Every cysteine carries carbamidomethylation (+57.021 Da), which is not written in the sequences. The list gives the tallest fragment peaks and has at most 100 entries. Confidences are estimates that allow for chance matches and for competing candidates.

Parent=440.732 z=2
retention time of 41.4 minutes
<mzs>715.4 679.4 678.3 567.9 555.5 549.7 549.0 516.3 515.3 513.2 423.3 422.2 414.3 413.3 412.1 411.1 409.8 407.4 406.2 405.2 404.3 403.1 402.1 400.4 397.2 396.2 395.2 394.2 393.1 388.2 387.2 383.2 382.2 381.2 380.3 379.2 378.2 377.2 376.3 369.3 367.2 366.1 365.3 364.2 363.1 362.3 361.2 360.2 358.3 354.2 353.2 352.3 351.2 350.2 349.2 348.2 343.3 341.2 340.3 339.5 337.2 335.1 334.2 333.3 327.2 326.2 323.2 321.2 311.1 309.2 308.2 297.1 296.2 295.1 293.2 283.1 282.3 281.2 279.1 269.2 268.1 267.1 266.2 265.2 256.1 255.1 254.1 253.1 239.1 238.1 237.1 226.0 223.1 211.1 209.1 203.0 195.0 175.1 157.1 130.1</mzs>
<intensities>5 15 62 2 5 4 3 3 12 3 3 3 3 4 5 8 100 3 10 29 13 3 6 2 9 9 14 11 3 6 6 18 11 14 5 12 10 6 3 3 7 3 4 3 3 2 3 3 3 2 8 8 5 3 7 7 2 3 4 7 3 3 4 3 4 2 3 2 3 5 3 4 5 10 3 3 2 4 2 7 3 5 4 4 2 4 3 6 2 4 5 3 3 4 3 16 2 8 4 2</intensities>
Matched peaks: 265.2 y2; 402.1 y3; 515.3 y4; 678.3 y5; 203.0 b2; 715.4 b6; 348.2 b3-18; 175.1 a2; 516.3 y4 M+1; 679.4 y5 M+1
Match: TTYIHVF (confidence 98%)
Modified residues: none | Molecular formula: C43H61N9O11 | Calculated mass: 879.4491 Da | Bond coverage: 5 of 6 | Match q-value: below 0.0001 | Protein: Matrix-remodeling-associated protein 5 (MXRA5, Q9NR99) | Protein positions: 2822-2828 | Taxon: Homo sapiens | Order taken from the database: none

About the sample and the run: This sample is of Homo sapiens origin. Conditions of this sample: strain: endometrial stromal cells from menstrual blood; material: conditioned medium (secretome); treatment: sublethal H2O2 oxidative stress (senescent); time: 7 days after oxidative stress; medium: serum-free DMEM/F12, 16 h conditioning. Proteolytic enzyme: trypsin. Instrument of acquisition: LTQ Orbitrap Velos. Fragment m/z values are accurate only to about 0.5.